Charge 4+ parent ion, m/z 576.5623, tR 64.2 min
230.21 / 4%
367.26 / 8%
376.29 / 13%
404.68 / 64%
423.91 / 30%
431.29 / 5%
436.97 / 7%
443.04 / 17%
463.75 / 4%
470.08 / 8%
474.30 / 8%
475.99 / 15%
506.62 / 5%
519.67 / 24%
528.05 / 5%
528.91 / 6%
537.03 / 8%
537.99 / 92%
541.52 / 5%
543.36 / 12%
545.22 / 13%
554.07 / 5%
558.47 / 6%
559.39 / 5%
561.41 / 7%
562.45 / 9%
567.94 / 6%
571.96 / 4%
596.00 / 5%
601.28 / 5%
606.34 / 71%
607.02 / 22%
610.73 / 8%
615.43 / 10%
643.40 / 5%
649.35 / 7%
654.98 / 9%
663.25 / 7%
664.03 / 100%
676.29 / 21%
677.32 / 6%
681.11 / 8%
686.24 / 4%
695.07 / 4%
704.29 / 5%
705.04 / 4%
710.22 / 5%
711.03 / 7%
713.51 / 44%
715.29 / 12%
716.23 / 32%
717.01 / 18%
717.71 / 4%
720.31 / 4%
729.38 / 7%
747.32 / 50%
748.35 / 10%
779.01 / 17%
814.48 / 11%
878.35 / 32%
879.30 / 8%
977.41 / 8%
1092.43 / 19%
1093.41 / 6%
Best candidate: (+229.16)-EDAMAMVDHC(+125.05)LK(+229.16)K(+229.16)
Match probability: 0.99
Modified residues: a TMT 6/10/11-plex tag on the N-terminus, N-ethylmaleimide on C10, a TMT 6/10/11-plex tag on K12 and a TMT 6/10/11-plex tag on K13
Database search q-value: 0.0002
Residues the ladder does not order: E1-D2
Annotated peaks: [(376.29, "y(1)"), (367.26, "y(2)^2"), (423.91, "y(3)^2"), (664.03, "y(6)^2"), (443.04, "y(6)^3"), (713.51, "y(7)^2"), (475.99, "y(7)^3"), (779.01, "y(8)^2"), (519.67, "y(8)^3"), (814.48, "y(9)^2"), (543.36, "y(9)^3"), (610.73, "y(11)^3"), (474.30, "b(2)"), (545.22, "b(3)"), (676.29, "b(4)"), (747.32, "b(5)"), (878.35, "b(6)"), (977.41, "b(7)"), (1092.43, "b(8)"), (615.43, "b(9)^2"), (654.98, "y(6)-H2O^2"), (720.31, "b(10)-H2O^2"), (537.99, "y(4)^2 or b(8)-H2O^2"), (606.34, "y(5)^2 or b(9)-H2O^2"), (677.32, "b(4)+i"), (748.35, "b(5)+i"), (879.30, "b(6)+i"), (1093.41, "b(8)+i")]

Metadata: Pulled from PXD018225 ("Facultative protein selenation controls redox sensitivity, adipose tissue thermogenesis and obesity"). Source organism: Mus musculus. The proteins had been digested by trypsin. Tandem mass spectra were obtained on LTQ Orbitrap Velos by means of CID fragmentation. Fragment tolerance: 0.5 m/z.